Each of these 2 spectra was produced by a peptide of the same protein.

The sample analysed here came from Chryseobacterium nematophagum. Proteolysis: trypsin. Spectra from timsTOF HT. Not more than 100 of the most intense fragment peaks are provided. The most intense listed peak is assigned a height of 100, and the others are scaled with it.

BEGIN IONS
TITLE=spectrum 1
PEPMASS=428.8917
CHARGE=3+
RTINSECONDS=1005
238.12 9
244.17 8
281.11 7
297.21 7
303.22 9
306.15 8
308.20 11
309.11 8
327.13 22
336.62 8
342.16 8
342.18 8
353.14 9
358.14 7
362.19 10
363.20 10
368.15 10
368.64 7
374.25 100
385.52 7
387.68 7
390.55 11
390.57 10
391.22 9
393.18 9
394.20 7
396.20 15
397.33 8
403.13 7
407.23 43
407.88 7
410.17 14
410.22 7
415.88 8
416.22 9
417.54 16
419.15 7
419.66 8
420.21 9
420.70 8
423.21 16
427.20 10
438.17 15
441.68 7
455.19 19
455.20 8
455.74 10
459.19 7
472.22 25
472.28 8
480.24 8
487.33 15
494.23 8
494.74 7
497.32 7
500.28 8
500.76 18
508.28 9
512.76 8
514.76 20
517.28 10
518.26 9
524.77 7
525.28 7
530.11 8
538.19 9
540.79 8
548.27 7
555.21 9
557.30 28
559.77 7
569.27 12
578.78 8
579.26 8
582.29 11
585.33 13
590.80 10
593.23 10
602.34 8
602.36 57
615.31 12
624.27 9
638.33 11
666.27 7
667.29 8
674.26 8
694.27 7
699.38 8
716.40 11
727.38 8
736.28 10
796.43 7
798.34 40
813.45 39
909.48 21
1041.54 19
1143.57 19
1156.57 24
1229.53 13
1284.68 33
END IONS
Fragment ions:
  303.22 y2
  374.25 y3
  487.33 y4
  244.17 y4^2+
  602.36 y5
  716.40 y6
  813.45 y7
  407.23 y7^2+
  1041.54 y9
  585.33 y10^2+
  390.55 y10^3+
  472.22 b4
  569.27 b5
  342.16 b6^2+
  798.34 b7
  699.38 y6-17
  796.43 y7-17
  909.48 y8-18
  455.74 y8-17^2+
  512.76 y9-17^2+
  455.19 b4-17
  666.27 b6-17
  327.13 int. PND
Peptide call: DKNNPNDIAKR, probability 99%

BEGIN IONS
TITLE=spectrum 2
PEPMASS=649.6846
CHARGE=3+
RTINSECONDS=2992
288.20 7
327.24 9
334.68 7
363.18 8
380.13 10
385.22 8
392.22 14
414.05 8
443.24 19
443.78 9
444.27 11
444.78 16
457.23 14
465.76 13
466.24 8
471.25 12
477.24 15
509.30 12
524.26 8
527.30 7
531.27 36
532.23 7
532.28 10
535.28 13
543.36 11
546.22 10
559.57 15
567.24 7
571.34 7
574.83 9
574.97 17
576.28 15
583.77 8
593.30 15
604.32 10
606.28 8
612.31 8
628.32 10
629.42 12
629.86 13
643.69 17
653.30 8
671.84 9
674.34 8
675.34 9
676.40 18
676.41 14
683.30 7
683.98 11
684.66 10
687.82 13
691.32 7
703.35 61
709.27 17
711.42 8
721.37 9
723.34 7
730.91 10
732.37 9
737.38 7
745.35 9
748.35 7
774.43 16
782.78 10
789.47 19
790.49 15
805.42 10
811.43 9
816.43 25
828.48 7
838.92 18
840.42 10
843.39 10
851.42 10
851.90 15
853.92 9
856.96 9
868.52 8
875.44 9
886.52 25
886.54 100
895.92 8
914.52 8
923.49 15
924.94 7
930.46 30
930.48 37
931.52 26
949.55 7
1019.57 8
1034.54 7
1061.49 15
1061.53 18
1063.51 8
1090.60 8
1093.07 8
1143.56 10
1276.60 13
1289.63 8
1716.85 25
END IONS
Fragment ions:
  288.20 y2
  676.40 y6
  789.47 y7
  886.54 y8
  509.30 y9^2+
  385.22 b3
  532.28 b4
  703.35 b6
  816.43 b7
  930.48 b8
  1061.53 b9
  531.27 b9^2+
  868.52 y8-18
  457.23 b8-17^2+
  721.37 b13-18^2+
  643.69 precursor-18^3+
Peptide call: RVEFGNINMPLSTSLIR, probability 99%

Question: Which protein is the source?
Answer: Cell surface protein SprA (sprA, A0A3M7TB84).